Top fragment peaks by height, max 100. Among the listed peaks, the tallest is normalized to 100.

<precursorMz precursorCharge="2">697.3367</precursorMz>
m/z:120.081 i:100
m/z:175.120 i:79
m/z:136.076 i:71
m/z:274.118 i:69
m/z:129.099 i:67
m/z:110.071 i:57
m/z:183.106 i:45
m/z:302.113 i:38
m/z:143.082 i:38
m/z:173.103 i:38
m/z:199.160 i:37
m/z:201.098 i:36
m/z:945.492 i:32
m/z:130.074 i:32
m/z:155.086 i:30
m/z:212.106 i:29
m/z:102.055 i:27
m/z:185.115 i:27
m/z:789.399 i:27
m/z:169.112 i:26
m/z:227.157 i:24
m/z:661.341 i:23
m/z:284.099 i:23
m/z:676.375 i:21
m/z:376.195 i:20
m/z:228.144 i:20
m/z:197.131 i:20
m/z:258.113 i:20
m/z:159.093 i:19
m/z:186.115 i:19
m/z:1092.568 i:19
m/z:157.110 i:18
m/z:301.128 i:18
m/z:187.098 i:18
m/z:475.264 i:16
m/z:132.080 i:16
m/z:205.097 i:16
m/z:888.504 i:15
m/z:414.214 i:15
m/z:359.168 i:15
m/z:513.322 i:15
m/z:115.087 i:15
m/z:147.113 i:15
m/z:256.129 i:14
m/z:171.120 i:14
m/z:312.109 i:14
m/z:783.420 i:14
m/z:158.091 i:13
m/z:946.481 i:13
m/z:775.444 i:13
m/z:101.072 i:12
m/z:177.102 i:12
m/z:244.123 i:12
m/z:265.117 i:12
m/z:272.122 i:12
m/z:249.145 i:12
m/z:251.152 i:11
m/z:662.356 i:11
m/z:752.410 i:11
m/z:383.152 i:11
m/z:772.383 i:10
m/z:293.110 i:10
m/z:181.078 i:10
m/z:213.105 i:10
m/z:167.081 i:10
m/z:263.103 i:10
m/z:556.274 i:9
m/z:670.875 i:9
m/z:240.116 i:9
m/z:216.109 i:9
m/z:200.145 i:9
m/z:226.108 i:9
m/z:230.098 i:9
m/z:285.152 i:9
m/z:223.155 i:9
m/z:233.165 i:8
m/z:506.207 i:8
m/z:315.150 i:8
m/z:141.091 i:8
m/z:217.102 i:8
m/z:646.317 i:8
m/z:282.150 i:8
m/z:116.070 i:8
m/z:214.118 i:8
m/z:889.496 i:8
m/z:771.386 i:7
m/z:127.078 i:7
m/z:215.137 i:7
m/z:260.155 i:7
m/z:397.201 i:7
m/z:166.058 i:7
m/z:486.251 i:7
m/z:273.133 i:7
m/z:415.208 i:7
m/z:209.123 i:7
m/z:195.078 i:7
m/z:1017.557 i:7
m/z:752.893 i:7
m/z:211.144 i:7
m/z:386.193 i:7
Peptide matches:
1. DWFGVQWVSNR - high
Calculated mass: 1392.6575 Da | Precursor mass error: +1.0 ppm | Intensity explained: 31% | Backbone bonds with an ion: 8 of 10 | Protein: Rod outer segment membrane protein 1 (Rom1, P32958) | Location: 176-186 | Species: Mus musculus | Neutral mass: 1392.659 Da | Residues the ladder does not order: D1-W2, S9-N10
Explained peaks:
imm Q: 101.072
imm F: 120.081
y1-H2O: 157.110
y1-NH3: 158.091
imm W: 159.093
y1: 175.120
a2: 274.118
b2-H2O: 284.099
b2: 302.113
y3-NH3: 359.168
y3: 376.195
y6-H2O²⁺: 386.193
internal VQW: 414.214
y4: 475.264
b4: 506.207
y5: 661.341
y6-H2O: 771.386
y6-NH3: 772.383
y6: 789.399
y8: 945.492
y9: 1092.568

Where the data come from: This sample is of Mus musculus origin. Sample conditions: strain: C57BL/6J; material: retina; extract: global proteome (no glycan enrichment). Proteins were proteolysed with trypsin. Measured on LTQ Orbitrap Velos.